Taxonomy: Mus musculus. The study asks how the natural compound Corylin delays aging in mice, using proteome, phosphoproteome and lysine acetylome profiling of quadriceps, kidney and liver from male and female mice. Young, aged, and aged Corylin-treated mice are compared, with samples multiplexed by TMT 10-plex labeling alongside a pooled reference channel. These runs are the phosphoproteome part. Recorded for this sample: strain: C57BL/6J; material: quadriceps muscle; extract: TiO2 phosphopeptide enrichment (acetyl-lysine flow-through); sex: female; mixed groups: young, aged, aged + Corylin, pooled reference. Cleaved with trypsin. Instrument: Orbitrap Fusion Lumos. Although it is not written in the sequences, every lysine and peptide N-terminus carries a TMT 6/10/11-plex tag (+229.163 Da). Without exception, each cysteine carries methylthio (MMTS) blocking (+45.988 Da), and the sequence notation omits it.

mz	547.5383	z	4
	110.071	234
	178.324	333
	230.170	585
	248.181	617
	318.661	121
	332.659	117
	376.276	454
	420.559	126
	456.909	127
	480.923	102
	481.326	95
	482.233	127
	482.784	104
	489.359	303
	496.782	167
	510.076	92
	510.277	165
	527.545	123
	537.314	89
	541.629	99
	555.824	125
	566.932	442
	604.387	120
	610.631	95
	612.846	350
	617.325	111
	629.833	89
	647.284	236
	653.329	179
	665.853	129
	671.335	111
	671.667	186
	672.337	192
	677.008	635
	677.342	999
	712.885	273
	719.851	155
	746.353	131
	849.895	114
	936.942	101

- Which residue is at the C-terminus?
  Lysine, K.

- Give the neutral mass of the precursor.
  2186.124 Da [(m/z − 1.00728) × 4].

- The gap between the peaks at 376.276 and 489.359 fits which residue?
  The step is 113.083; leucine or isoleucine (L/I) has residue mass 113.084 and matches it.

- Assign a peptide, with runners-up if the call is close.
  CREVAENCKDIK
Estimated probability: 99%

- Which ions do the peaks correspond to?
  [(230.17, "tag ion"), (332.66, "b3^2"), (376.28, "y1"), (481.33, "y4^2"), (482.23, "b6^2"), (489.36, "y2"), (555.82, "y5^2"), (566.93, "b10^3"), (604.39, "y3"), (612.85, "y6^2"), (647.28, "b3-17"), (712.89, "y8^2"), (746.35, "b4-17"), (849.90, "b10^2")]

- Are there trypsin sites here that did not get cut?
  Yes, 2; the enzyme did not cut after R2 and K9.